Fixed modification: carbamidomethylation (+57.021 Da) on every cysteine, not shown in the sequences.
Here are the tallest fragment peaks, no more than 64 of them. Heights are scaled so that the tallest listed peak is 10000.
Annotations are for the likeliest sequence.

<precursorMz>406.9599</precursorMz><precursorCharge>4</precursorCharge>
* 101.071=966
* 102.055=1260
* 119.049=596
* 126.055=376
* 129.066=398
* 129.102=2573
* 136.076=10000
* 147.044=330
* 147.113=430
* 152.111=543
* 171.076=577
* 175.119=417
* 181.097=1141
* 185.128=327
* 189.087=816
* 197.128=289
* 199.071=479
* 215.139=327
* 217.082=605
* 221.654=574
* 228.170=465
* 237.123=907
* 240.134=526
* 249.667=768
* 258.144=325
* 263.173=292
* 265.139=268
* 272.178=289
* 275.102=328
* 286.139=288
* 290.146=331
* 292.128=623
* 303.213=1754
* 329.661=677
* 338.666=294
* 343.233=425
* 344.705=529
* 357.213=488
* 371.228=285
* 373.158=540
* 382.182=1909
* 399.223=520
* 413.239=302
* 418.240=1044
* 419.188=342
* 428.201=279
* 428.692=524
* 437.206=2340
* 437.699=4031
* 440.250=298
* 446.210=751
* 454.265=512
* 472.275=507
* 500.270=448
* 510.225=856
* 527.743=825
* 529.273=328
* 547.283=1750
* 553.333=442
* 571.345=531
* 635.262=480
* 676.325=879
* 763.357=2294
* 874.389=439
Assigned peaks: 101.071 = imm(Q); 102.055 = imm(E); 129.102 = y(1)-H2O; 136.076 = imm(Y); 147.113 = y(1); 152.111 = y(2) 2+; 189.087 = int(SE-CO); 197.128 = int(LT-H2O); 199.071 = int(SE-H2O); 215.139 = int(LT); 217.082 = int(SE); 228.170 = b(2); 240.134 = int(KE-H2O); 258.144 = int(KE); 265.139 = y(4)-H2O 2+; 292.128 = int(YQ); 303.213 = y(2); 329.661 = y(5)-H2O 2+; 338.666 = y(5) 2+; 357.213 = b(3); 371.228 = int(KEL); 382.182 = y(6) 2+; 418.240 = y(3); 437.206 = y(7)-H2O 2+; 437.699 = y(7)-NH3 2+; 446.210 = y(7) 2+; 472.275 = int(KELT); 527.743 = y(8) 2+; 529.273 = y(4)-H2O; 547.283 = y(4); 553.333 = b(5)-H2O; 571.345 = b(5); 676.325 = y(5); 763.357 = y(6); 874.389 = y(7)-NH3
Peptide candidates:
  VKELTYQSEEDRK, secure
Modifications: none; Molecular formula: C69H113N19O26; Mass error: +0.0 ppm; Species: Homo sapiens; Observed mass: 1623.810 Da

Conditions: The sample was prepared from Homo sapiens. Experimental condition: method: strong cation exchange fractionation; extract: strong cation exchange peptide fraction; fraction: SCX fraction X. Digestion: trypsin. The technique used to fragment the peptides was HCD.